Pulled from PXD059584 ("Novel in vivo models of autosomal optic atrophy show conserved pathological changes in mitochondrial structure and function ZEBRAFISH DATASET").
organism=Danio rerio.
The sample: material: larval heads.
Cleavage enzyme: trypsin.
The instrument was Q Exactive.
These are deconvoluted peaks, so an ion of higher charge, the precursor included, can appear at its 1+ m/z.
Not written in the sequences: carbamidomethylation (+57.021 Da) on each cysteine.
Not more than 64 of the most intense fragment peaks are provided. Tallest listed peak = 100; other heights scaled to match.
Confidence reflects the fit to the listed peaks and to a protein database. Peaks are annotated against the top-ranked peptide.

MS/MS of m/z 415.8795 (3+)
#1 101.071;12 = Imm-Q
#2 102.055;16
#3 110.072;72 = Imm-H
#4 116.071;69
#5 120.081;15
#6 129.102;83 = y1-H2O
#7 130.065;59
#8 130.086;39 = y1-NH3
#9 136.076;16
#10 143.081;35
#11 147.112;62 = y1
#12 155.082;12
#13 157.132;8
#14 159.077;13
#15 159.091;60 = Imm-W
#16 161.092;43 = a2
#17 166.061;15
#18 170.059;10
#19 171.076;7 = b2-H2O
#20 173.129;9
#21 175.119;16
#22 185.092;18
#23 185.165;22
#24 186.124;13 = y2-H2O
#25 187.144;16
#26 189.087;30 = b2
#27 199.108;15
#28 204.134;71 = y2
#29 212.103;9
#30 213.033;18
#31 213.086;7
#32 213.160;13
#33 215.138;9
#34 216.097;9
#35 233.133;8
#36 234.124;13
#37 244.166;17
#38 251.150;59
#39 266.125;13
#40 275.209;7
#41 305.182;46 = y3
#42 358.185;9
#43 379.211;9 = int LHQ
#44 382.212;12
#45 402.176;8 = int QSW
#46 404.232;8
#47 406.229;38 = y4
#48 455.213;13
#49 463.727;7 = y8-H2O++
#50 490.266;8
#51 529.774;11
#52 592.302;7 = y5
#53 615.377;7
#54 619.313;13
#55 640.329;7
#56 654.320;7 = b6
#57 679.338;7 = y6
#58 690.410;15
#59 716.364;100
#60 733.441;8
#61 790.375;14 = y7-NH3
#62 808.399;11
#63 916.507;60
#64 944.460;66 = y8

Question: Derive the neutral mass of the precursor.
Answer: The calculation (m/z − 1.00728) × 3 returns 1244.617 Da.

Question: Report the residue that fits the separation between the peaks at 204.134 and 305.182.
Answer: The step is 101.048; threonine (T) has residue mass 101.048 and matches it.

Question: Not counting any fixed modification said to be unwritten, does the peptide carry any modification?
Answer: No.

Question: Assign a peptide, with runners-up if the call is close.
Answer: STLHQSWTTGK [0.99]

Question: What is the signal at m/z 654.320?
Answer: Ion: b6. m/z: 654.320. Corresponds to the first 6 residues (STLHQS), charge 1+.

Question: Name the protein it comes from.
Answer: Actinin alpha 3a (actn3a, Q7SYD3), residues 412 to 422.